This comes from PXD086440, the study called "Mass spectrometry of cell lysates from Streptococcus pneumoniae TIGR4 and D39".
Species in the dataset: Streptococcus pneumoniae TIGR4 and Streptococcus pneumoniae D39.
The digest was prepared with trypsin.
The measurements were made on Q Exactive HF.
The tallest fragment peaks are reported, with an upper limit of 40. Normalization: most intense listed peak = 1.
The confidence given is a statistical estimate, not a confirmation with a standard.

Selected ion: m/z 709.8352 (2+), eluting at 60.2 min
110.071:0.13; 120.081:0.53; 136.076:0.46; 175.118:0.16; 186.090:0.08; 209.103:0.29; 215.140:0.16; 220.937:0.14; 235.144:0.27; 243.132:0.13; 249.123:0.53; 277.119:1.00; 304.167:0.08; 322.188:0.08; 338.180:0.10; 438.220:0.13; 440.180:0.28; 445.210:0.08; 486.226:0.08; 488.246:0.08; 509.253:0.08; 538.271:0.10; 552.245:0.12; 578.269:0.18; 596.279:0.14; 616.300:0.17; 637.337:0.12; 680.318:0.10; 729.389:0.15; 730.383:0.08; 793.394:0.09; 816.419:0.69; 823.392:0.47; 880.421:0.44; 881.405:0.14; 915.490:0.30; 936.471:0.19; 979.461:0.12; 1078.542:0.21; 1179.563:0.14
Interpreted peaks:
m/z 175.118: y1
m/z 304.167: y2
m/z 552.245: y4
m/z 793.394: y6
m/z 880.421: y7
m/z 277.119: b2
m/z 440.180: b3
m/z 488.246: y4-64
m/z 729.389: y6-64
m/z 816.419: y7-64
m/z 915.490: y8-64
m/z 249.123: a2
m/z 120.081: imm. F
m/z 136.076: imm. Y
Candidate peptides:
* FEYVSLQTM[Oxidation]ER [99%]
Elemental formula: C62H95N15O21S
Mass error: +0.8 ppm
Stretches of unproven order: F1-E2, L6-Q7, T8-M9